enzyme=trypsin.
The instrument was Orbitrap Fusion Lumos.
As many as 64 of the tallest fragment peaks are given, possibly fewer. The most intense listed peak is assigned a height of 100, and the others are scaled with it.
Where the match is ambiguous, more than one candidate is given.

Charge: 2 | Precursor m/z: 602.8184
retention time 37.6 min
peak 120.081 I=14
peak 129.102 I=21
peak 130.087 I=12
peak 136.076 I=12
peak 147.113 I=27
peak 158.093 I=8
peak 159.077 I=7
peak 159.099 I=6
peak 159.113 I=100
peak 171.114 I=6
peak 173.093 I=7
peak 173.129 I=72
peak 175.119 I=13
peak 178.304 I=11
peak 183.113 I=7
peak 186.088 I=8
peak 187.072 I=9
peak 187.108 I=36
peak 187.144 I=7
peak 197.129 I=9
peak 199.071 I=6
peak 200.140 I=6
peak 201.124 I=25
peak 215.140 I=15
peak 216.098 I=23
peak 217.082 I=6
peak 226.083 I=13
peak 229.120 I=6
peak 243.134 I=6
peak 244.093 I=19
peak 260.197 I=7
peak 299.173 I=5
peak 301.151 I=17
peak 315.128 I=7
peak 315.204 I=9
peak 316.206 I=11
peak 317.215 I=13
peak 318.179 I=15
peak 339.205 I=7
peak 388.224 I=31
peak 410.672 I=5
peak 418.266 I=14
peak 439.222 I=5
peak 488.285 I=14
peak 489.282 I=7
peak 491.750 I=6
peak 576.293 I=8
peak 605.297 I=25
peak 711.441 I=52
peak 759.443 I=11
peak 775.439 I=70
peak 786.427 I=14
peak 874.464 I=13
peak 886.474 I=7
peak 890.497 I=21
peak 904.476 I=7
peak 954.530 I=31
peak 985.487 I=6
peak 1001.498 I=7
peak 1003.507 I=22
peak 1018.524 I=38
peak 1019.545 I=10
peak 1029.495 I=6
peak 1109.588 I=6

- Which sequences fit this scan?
  SVNEPM(+15.99)LTGIK [95%]

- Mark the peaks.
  {"159.113": "a2", "775.439": "y7", "711.441": "y7-CH4SO", "1018.524": "y9", "187.108": "b2", "954.530": "y9-CH4SO", "388.224": "y7^2+", "147.113": "y1", "129.102": "y1-H2O", "301.151": "b3", "418.266": "y4", "317.215": "y3", "130.087": "y1-NH3", "1001.498": "y9-NH3", "886.474": "y8-H2O", "904.476": "y8", "260.197": "y2"}